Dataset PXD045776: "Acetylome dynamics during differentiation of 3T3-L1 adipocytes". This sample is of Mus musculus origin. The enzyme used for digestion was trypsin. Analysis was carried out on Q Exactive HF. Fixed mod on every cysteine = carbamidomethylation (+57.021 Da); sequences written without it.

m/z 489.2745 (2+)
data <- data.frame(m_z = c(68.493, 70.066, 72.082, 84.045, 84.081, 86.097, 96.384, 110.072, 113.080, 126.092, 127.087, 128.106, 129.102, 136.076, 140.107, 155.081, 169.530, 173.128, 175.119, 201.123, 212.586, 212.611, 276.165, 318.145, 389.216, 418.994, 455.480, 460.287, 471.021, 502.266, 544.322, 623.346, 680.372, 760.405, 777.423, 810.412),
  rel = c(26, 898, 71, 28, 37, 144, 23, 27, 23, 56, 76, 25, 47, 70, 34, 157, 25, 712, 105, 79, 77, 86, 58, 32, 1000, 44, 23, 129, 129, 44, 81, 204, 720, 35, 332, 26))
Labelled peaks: 389.216 y6++; 70.066 imm(P); 680.372 y5; 173.128 a2; 777.423 y6; 623.346 y4; 155.081 int. PG; 86.097 imm(L/I); 460.287 y3; 175.119 y1; 201.123 b2; 127.087 int. PG-CO; 136.076 imm(Y); 276.165 y2; 502.266 int. PGYK(prop); 760.405 y6-NH3; 318.145 int. PGY
Peptide: SLPGYK(prop)TR [very likely]
Calculated mass: 976.5342 Da
Mass error: +0.3 ppm
Backbone bonds with an ion: 6 of 7
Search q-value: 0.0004
From protein: Isocitrate dehydrogenase [NAD] subunit, mitochondrial (Idh3b, Q91VA7)
Species: Mus musculus
Measured neutral mass: 976.534 Da
Stretches of unproven order: S1-L2